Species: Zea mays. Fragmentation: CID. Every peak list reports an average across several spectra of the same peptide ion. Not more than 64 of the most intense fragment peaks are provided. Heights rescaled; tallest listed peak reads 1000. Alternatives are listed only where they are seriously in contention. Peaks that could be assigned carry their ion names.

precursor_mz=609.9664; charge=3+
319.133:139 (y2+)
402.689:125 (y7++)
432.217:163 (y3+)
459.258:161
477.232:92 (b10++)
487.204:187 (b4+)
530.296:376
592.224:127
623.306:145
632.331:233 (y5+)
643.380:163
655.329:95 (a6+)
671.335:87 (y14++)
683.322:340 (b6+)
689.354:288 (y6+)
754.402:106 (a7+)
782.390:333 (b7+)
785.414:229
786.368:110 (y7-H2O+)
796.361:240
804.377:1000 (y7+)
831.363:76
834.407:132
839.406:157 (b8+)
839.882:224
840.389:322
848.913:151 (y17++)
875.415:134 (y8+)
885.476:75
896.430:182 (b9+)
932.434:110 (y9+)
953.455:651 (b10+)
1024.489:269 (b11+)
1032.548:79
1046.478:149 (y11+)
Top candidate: MAFHPVVGGGAN[Deamidated]GSIIHY
Match confidence: very high
Calculated mass: 1826.8774 Da; Intensity explained: 68%; Residues whose order the peaks leave open: A2-H4, P5-V6, S14-I15, H17-Y18